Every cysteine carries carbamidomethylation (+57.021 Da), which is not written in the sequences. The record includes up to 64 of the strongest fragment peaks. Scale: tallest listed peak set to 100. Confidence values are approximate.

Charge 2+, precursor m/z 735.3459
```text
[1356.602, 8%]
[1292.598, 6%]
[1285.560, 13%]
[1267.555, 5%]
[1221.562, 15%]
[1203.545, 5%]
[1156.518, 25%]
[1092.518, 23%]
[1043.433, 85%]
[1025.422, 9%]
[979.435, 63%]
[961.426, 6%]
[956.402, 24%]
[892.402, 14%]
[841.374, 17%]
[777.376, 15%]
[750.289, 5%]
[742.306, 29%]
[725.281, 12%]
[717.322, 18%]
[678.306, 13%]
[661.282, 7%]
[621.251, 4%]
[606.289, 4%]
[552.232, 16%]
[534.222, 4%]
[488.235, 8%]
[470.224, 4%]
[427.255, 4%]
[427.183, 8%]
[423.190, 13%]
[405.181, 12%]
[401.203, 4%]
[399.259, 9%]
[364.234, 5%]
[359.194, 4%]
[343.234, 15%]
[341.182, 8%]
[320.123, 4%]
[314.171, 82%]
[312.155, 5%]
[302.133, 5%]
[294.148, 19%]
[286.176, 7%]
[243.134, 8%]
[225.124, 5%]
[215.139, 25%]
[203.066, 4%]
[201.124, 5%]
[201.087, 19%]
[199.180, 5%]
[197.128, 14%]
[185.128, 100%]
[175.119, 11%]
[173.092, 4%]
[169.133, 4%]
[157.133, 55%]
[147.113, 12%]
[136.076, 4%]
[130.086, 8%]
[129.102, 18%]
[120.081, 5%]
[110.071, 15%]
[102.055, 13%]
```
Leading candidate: LAEISDVW(kyn)EEM(ox)K
Match probability: 90%
Chemical formula: C63H100N14O24S | Calculated monoisotopic mass: 1468.6756 Da | Precursor mass error: +1.1 ppm | Cleavages seen: 11 of 11 | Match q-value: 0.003 | Neutral mass: 1468.677 Da | Order not fixed by the main ion series: none
Ions assigned:
- immonium E, 102.055
- y1-H2O, 129.102
- y1-NH3, 130.086
- y1, 147.113
- a2, 157.133
- AE-CO internal, 173.092
- b2, 185.128
- AE internal, 201.087
- IS internal, 201.124
- SD internal, 203.066
- EI-CO internal, 215.139
- EI-H2O internal, 225.124
- EI internal, 243.134
- a3, 286.176
- y2, 294.148
- SDV internal, 302.133
- b3, 314.171
- W(kyn)E internal, 320.123
- y3-CH4SO, 359.194
- a4, 399.259
- AEIS internal, 401.203
- y3-H2O, 405.181
- y3, 423.190
- b4, 427.255
- y4-CH4SO, 488.235
- y4-H2O, 534.222
- y4, 552.232
- y5-CH4SO, 678.306
- y5-NH3, 725.281
- y5, 742.306
- y6-CH4SO, 777.376
- y6, 841.374
- y7-CH4SO, 892.402
- y7, 956.402
- y8-CH4SO, 979.435
- y8-H2O, 1025.422
- y8, 1043.433
- y9-CH4SO, 1092.518
- y9, 1156.518
- y10-CH4SO, 1221.562
- y10-H2O, 1267.555
- y10, 1285.560
- y11-CH4SO, 1292.598
- y11, 1356.602

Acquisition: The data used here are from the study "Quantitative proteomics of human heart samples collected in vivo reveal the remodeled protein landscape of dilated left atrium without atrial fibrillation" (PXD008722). Species sampled: Homo sapiens. Conditions of this sample: material: right atrium biopsy; clinical group: mitral valve regurgitation; fraction: 7. Enzyme: trypsin. MS2 spectra: HCD, acquired on Q Exactive.